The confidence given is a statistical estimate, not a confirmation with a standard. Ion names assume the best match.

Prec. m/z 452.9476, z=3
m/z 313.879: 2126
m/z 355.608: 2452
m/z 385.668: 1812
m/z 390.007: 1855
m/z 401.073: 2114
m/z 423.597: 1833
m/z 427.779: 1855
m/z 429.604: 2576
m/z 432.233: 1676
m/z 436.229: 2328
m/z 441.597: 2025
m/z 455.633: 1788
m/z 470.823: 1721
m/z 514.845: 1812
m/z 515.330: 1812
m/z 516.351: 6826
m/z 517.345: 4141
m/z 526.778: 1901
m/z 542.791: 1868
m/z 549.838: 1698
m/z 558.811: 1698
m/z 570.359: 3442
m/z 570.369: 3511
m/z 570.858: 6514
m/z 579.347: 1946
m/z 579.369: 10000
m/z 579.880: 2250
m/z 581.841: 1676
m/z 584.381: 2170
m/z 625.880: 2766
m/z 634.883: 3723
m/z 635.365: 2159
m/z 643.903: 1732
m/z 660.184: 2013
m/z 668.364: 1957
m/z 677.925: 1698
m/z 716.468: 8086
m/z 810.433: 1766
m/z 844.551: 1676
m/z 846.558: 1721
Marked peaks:
516.351 y5
716.468 y7 +SL
514.845 y10++ +ALK
579.369 y11++ +E
570.359 y11-H2O++
570.858 y11-NH3++
634.883 y12-NH3++
Candidate peptides:
* AQEALKSLGALKK, 0.90
Mods: none | Chemical formula: C60H109N17O18 | Calculated mass: 1355.8136 Da | Precursor error: +5.4 ppm | Explained intensity: 37% | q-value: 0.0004 | Neutral mass: 1355.821 Da

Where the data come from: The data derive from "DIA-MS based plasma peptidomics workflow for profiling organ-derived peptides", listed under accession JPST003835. The material is from Mus musculus. Sample conditions: material: liver; extract: endogenous peptide extract. No enzymatic digestion preceded the measurement of these peptides. MS/MS acquired on timsTOF HT.